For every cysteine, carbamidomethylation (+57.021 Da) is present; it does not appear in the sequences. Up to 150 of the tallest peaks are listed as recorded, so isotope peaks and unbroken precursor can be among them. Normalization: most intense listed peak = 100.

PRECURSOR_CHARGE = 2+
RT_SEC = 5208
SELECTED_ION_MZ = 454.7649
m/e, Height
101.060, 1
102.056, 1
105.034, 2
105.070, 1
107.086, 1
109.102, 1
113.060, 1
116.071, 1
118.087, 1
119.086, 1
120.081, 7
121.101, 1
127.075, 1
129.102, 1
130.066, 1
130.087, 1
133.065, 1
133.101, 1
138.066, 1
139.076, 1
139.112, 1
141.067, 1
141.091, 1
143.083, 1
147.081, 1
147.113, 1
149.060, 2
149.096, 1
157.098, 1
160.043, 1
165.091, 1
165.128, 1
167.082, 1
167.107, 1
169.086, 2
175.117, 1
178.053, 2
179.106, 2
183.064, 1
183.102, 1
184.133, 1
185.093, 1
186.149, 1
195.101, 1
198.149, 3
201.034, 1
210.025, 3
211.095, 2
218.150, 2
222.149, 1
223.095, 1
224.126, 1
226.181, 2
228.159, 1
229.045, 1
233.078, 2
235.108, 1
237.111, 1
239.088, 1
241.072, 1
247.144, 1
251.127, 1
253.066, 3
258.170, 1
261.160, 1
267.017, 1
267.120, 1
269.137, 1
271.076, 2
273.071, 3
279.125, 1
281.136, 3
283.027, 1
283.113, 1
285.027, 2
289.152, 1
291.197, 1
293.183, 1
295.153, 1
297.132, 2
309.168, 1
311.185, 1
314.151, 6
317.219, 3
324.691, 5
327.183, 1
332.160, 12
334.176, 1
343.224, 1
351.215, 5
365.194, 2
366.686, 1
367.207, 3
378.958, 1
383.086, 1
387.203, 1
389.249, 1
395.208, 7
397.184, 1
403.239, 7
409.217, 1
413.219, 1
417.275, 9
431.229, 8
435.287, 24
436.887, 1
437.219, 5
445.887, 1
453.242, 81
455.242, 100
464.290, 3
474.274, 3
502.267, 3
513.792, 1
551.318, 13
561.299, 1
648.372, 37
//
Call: LFPSFVAK
ID confidence: 99%
Competing matches: nothing close
Mods: none
Precursor mass error: -1.6 ppm
Intensity explained: 24%
Bond coverage: 6 of 7
Species: Chlamydomonas reinhardtii
Order not fixed by the main ion series: L1-F2
Ion assignments:
120.081: imm F
129.102: y1-H2O
130.087: y1-NH3
147.113: y1
218.150: y2
261.160: b2
314.151: int(FPS-H2O)
317.219: y3
324.691: y6^2
332.160: int(FPS)
334.176: int(SFV)
431.229: int(PSFV)
464.290: y4
502.267: int(PSFVA)
551.318: y5
648.372: y6

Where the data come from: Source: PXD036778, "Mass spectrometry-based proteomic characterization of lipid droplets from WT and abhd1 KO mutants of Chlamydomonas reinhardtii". The sample originates from Chlamydomonas reinhardtii. Enzymatic digestion was performed using trypsin. Spectra were acquired on Q Exactive HF.